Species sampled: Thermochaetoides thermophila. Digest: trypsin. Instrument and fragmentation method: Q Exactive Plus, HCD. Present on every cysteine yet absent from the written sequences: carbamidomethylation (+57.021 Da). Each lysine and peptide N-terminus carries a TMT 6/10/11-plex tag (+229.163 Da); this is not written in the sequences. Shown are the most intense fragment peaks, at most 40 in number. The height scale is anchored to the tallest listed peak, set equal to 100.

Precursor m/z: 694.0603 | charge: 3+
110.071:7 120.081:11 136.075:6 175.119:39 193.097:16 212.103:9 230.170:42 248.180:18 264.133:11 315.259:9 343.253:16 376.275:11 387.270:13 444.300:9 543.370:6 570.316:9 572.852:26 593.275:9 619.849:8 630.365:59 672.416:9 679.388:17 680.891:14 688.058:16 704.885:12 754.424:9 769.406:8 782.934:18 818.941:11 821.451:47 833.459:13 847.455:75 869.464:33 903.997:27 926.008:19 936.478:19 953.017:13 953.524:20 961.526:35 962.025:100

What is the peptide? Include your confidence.
1. LTVEKDDTFGELVR: 99%

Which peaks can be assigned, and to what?
175.12 = y1, 387.27 = y3, 821.45 = y7, 936.48 = y8, 704.89 = y10²⁺, 769.41 = y11²⁺, 818.94 = y12²⁺, 869.46 = y13²⁺, 343.25 = b1, 444.30 = b2, 543.37 = b3, 672.42 = b4, 572.85 = b6²⁺, 630.37 = b7²⁺, 680.89 = b8²⁺, 754.42 = b9²⁺, 782.93 = b10²⁺, 847.46 = b11²⁺, 904.00 = b12²⁺, 953.52 = b13²⁺, 315.26 = a1, 688.06 = precursor-H2O³⁺, 120.08 = immonium F, 230.17 = tag ion

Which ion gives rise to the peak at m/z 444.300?
Identity of m/z 444.300: b2 - the first 2 residues (LT), charge 1+.

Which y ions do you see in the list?
y1, y3, y7, y8, y10, y11, y12 and y13.

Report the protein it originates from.
Nuclear protein localization protein 4 (CTHT_0009420, G0S0B4, Chaetomium thermophilum), residues 14 to 27.

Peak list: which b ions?
b1, b2, b3, b4, b6, b7, b8, b9, b10, b11, b12 and b13.